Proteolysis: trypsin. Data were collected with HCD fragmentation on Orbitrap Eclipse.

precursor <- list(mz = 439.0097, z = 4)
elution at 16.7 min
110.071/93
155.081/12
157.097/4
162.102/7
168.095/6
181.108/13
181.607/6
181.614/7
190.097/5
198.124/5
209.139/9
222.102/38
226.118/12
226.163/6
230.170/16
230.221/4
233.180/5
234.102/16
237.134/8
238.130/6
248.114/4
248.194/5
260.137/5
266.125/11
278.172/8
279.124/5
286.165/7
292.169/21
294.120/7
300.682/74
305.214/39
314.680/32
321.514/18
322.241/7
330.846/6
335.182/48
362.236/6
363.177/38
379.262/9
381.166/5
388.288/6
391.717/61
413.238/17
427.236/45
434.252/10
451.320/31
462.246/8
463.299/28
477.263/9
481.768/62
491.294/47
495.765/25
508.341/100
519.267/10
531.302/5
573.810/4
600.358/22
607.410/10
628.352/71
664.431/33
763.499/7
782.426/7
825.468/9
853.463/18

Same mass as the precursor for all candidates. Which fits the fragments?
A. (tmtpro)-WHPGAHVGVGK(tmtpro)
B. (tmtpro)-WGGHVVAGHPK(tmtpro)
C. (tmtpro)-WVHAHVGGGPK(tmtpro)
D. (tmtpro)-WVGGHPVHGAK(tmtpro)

Answer: A
Matched b and y ions by option: 16 for A, 3 for B, 3 for C and 3 for D.

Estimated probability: 99%
Peaks accounted for: H immonium 110.071 | internal PG 155.081 | internal VG 157.097 | internal HV-CO 209.139 | internal PGA 226.118 | y(1)(2+) 226.163 | internal HV 237.134 | internal GAH 266.125 | cleaved tag 305.214 | b(2)(2+) 314.680 | b(6)(3+) 330.846 | internal HPGA 363.177 | b(4)(2+) 391.717 | b(5)(2+) 427.236 | y(1) 451.320 | internal PGAHV 462.246 | a(1) 463.299 | b(1) 491.294 | b(6)(2+) 495.765 | y(2) 508.341 | internal PGAHVG 519.267 | b(8)(2+) 573.810 | a(2) 600.358 | y(3) 607.410 | b(2) 628.352 | y(4) 664.431 | y(5) 763.499 | b(4) 782.426 | a(5) 825.468 | b(5) 853.463